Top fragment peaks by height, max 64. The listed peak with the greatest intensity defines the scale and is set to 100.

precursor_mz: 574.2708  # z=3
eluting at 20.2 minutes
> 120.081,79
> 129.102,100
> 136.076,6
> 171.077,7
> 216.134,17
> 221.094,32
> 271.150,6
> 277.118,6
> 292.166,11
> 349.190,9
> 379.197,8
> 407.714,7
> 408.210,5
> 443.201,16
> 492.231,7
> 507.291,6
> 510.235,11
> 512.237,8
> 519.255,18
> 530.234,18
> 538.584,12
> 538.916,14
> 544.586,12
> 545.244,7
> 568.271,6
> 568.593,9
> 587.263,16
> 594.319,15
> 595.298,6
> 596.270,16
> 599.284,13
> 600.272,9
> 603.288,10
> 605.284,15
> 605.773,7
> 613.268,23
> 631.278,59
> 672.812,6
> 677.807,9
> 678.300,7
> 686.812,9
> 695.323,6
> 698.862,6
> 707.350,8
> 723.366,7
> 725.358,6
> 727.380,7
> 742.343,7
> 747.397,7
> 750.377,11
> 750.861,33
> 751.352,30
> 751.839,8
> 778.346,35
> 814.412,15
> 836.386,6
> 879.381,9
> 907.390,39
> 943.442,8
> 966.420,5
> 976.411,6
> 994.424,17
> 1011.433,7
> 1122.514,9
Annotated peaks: imm F 120.08; b6 631.28; b8 907.39; b7 778.35; b13^2 750.86; y2 221.09; b6-H2O 613.27; b5 530.23; SK internal 216.13; b9 994.42; b11-H2O^2 596.27; b4 443.20; y7 814.41; b11^2 605.28; y5 599.28; YK internal 292.17; SYKM internal 510.24; a6 603.29; b12^2 686.81; y3 349.19; b12-H2O^2 677.81; b10 1122.51; prec-NH3^3 568.59; KSY internal 379.20; y8 943.44; b13-NH3^2 742.34; y6 727.38; b12-NH3^2 678.30; y7^2 407.71; FE internal 277.12; KSYK internal 507.29; prec-H2O^3 568.27; b9-H2O 976.41; imm Y 136.08; b2 271.15; a9 966.42
Peptide call: NRGDSTFESKSYKMA (firm)
PTMs: none
Elemental formula: C72H113N21O26S
Mass error: +1.1 ppm
Intensity explained: 62%
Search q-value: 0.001
Observed mass: 1719.791 Da
Order not fixed by the main ion series: N1-R2, G3-D4, M14-A15

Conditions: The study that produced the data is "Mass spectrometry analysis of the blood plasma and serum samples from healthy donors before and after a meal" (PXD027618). Taxon: Homo sapiens. Healthy donors gave serum before a meal and 3, 5, 7 and 9 h after a meal to follow how microbiota-derived (non-human) peptides in the bloodstream change over time after food intake. Serum peptidomes were searched against a combined human and human-microbiota protein database. Conditions of this sample: material: blood serum; clinical group: healthy; extract: endogenous peptides (below 10 kDa ultrafiltrate, C18 desalted). Digestion: none; peptides measured without protease treatment. Spectra were acquired on Q Exactive HF.